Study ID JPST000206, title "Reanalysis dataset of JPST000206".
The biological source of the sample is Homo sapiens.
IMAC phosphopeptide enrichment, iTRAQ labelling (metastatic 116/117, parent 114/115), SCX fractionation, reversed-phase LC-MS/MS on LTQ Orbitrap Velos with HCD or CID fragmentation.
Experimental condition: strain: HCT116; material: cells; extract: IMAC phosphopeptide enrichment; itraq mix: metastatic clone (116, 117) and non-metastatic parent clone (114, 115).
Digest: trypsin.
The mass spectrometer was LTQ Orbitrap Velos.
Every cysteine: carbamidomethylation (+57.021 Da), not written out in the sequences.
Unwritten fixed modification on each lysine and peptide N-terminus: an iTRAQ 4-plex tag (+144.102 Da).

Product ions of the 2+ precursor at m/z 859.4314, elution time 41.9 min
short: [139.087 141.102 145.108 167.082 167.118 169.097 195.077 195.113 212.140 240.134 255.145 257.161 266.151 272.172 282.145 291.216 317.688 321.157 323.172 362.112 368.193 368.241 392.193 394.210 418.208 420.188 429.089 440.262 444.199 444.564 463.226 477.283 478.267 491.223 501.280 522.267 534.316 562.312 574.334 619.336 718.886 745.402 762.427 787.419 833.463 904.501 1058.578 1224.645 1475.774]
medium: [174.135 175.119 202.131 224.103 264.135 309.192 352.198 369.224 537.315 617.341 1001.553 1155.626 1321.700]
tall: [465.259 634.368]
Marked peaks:
175.12  y1
272.17  y2
369.22  y3
440.26  y4
537.32  y5
634.37  y6
762.43  y7
833.46  y8
904.50  y9
1001.55  y10
501.28  y10^2
1058.58  y11
1155.63  y12
202.13  b1
255.15  y2-NH3
352.20  y3-NH3
617.34  y6-NH3
745.40  y7-NH3
1224.65  y13-H3PO4
1321.70  y14-H3PO4
465.26  b4-H3PO4
562.31  b5-H3PO4
619.34  b6-H3PO4
787.42  b8-H3PO4
174.14  a1
368.24  a3
141.10  internal PA-CO
167.12  internal PP-CO
169.10  internal PA
195.11  internal PP
240.13  internal PAA
266.15  internal PPA
323.17  internal QPP
362.11  internal PPS(ph)
368.19  internal PAAQ
394.21  internal AQPP
522.27  internal PGPAAQ
145.11  cleaved tag
Suggested sequence: GPPS(ph)PGPAAQPPAPPR
P(correct): 0.99
Molecular formula: C71[13C]3H117N21[15N]O23P; Theoretical neutral mass: 1716.8471 Da; Cleavages seen: 13 of 15; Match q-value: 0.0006; Source protein: Selenoprotein N (SELENON, Q9NZV5); Position in protein: 10-25; Organism: Homo sapiens; Precursor neutral mass: 1716.848 Da; Order taken from the database: P2-S4